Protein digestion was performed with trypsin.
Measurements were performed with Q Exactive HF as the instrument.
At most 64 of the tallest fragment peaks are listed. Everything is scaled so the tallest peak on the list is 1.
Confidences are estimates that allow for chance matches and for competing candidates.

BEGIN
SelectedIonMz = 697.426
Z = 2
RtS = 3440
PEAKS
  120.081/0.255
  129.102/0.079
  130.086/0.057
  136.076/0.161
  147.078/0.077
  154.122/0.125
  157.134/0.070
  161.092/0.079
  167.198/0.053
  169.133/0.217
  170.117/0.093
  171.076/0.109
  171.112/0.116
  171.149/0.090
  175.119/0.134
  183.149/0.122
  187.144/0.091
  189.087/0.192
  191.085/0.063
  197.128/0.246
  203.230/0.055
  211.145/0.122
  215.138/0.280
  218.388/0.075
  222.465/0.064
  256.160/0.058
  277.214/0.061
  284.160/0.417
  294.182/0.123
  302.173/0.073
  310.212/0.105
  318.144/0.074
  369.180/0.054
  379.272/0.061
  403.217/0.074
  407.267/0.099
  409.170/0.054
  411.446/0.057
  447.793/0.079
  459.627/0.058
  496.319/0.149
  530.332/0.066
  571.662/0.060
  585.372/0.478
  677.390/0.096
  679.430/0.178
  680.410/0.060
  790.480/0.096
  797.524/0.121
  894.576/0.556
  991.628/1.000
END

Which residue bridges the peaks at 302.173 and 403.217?
The step is 101.044; threonine (T) has residue mass 101.048 and matches it.

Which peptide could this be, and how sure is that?
STLTPPVLPLTVR - 99%

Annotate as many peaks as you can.
991.628,y9+
894.576,y8+
585.372,y5+
284.160,b3-H2O+
215.138,int(TL)
197.128,int(PV)
169.133,int(PV-CO)
189.087,b2+
496.319,y9++
175.119,y1+
294.182,int(PPV)
183.149,int(LP-CO)
211.145,int(LP)
797.524,y7+
171.076,b2-H2O+
310.212,int(PVL)
407.267,int(PPVL)
187.144,int(TL-CO)
447.793,y8++
161.092,a2+
403.217,b4+
302.173,b3+